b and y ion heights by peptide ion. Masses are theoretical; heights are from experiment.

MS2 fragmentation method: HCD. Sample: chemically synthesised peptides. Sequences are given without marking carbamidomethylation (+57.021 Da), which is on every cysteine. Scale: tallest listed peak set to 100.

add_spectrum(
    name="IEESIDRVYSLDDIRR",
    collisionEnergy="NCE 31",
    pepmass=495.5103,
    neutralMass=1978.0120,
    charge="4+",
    mz_values=[166.114, 175.119, 222.656, 243.134, 280.169, 292.163, 331.220, 337.683, 394.225, 431.574, 437.741, 469.916, 519.272, 536.622, 579.636, 622.650, 646.857, 653.338, 674.358, 760.913, 768.365, 804.429, 843.421, 868.950, 874.474, 942.489],
    intensity_values=[2, 28, 46, 22, 16, 16, 3, 2, 1, 7, 3, 1, 7, 18, 71, 100, 6, 1, 2, 2, 1, 4, 1, 1, 1, 1],
    assignment=["y2++", "y1", "y3++", "b2", "y4++", "y7+++", "y2", "y5++", "y6++", "y10+++", "y7++", "y11+++", "y8++", "y13+++", "y14+++", "y15+++", "y10++", "b11++", "y5", "y12++", "b13++", "y13++", "b7", "y14++", "y7", "b8"]
)

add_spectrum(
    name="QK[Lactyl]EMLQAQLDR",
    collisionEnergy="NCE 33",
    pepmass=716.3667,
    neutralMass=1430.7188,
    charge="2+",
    mz_values=[175.119, 290.146, 329.182, 403.230, 458.225, 531.289, 602.326, 730.384, 843.468],
    intensity_values=[100, 20, 29, 19, 33, 21, 50, 39, 96],
    assignment=["y1", "y2", "b2", "y3", "b3", "y4", "y5", "y6", "y7"]
)

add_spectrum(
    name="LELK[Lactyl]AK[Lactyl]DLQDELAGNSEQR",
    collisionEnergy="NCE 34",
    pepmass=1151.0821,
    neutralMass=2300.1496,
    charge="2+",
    mz_values=[175.119, 243.134, 303.178, 356.218, 432.220, 519.252, 556.334, 627.371, 633.295, 690.317, 761.354, 827.487, 874.438, 942.514, 1003.480, 1118.507, 1246.566, 1359.650, 1474.677, 1674.793, 1745.830],
    intensity_values=[37, 64, 41, 16, 10, 24, 24, 11, 14, 80, 75, 13, 51, 12, 60, 67, 65, 61, 100, 66, 65],
    assignment=["y1", "b2", "y2", "b3", "y3", "y4", "b4", "b5", "y5", "y6", "y7", "b6", "y8", "b7", "y9", "y10", "y11", "y12", "y13", "y14", "y15"]
)

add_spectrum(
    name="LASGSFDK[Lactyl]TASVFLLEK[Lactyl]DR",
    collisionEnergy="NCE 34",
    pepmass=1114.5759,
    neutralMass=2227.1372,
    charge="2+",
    mz_values=[175.119, 185.128, 272.160, 290.146, 329.182, 490.262, 619.305, 732.389, 845.473, 950.489, 992.541, 1091.609, 1178.642, 1249.679, 1350.726, 1550.842, 1665.869, 1812.938],
    intensity_values=[64, 16, 10, 17, 14, 37, 56, 37, 32, 7, 94, 33, 71, 84, 100, 35, 35, 12],
    assignment=["y1", "b2", "b3", "y2", "b4", "y3", "y4", "y5", "y6", "y15++", "y7", "y8", "y9", "y10", "y11", "y12", "y13", "y14"]
)

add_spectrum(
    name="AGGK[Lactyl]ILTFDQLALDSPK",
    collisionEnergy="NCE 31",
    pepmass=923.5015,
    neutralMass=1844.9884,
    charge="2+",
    mz_values=[129.066, 147.113, 186.087, 244.166, 331.198, 386.203, 446.225, 499.287, 552.290, 559.309, 612.372, 630.346, 644.351, 674.361, 713.419, 743.430, 850.449, 860.488, 871.488, 986.515, 1103.573, 1133.584, 1234.631, 1287.694, 1347.715, 1460.800],
    intensity_values=[7, 4, 4, 18, 23, 100, 16, 38, 2, 19, 6, 16, 1, 1, 1, 10, 1, 1, 11, 20, 1, 29, 44, 1, 54, 15],
    assignment=["b2", "y1", "b3", "y2", "y3", "b4", "y4", "b5", "b10++", "y5", "b6", "y6", "b12++", "y12++", "b7", "y7", "b16++", "b8", "y8", "y9", "b10", "y10", "y11", "b12", "y12", "y13"]
)

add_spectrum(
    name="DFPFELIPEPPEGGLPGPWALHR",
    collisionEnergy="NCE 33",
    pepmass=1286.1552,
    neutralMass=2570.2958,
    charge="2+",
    mz_values=[175.119, 312.178, 360.155, 507.224, 636.266, 693.867, 742.394, 749.350, 933.505, 968.526, 1088.530, 1160.632, 1289.675, 1386.728, 1483.781, 1709.876],
    intensity_values=[18, 8, 6, 7, 27, 5, 51, 31, 34, 31, 5, 16, 6, 6, 60, 100],
    assignment=["y1", "y2", "b3", "b4", "b5", "y13++", "y14++", "b6", "y8", "y18++", "b9", "y11", "y12", "y13", "y14", "y16"]
)

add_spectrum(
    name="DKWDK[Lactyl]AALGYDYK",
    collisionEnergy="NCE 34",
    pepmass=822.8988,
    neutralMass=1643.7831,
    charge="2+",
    mz_values=[147.113, 244.129, 310.176, 425.203, 430.208, 545.235, 588.266, 645.288, 668.314, 745.352, 758.372, 765.385, 816.389, 829.409, 887.426, 900.446, 1000.510, 1100.562, 1215.589, 1220.595, 1335.622, 1401.668],
    intensity_values=[39, 43, 100, 33, 30, 28, 16, 70, 4, 10, 46, 6, 15, 59, 16, 64, 11, 45, 66, 7, 20, 49],
    assignment=["y1", "b2", "y2", "y3", "b3", "b4", "y4", "y5", "b11++", "b5", "y6", "y12++", "b6", "y7", "b7", "y8", "b8", "y9", "y10", "b10", "b11", "y11"]
)

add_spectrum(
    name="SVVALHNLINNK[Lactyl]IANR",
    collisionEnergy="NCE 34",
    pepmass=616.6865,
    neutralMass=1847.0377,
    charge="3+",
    mz_values=[175.119, 187.108, 286.176, 289.162, 337.203, 357.213, 360.199, 361.203, 417.745, 470.297, 473.283, 474.287, 564.330, 607.356, 673.399, 688.388, 689.881, 721.399, 781.942, 787.442, 831.476, 834.483, 901.485, 947.567, 1014.569, 1061.610, 1127.653, 1175.653, 1241.696, 1378.755],
    intensity_values=[55, 66, 15, 16, 4, 9, 72, 14, 2, 3, 100, 19, 2, 11, 32, 6, 18, 34, 5, 36, 14, 45, 80, 20, 22, 6, 15, 17, 24, 5],
    assignment=["y1", "b2", "b3", "y2", "y5++", "b4", "y3", "b7++", "b8++", "b5", "y4", "b9++", "y9++", "b6", "y5", "b12++", "y11++", "b7", "y13++", "y6", "y14++", "b8", "y7", "b9", "y8", "b10", "y9", "b11", "y10", "y11"]
)

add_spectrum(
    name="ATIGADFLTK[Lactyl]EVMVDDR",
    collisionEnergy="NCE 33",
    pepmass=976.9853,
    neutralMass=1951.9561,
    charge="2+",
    mz_values=[173.092, 175.119, 286.176, 290.146, 343.198, 405.173, 504.241, 529.262, 635.282, 676.330, 734.350, 863.393, 1063.509, 1164.557, 1277.641, 1424.709, 1539.736, 1610.773, 1667.795, 1780.879],
    intensity_values=[7, 42, 3, 51, 9, 21, 20, 7, 28, 16, 26, 37, 43, 100, 58, 42, 38, 12, 25, 3],
    assignment=["b2", "y1", "b3", "y2", "b4", "y3", "y4", "b6", "y5", "b7", "y6", "y7", "y8", "y9", "y10", "y11", "y12", "y13", "y14", "y15"]
)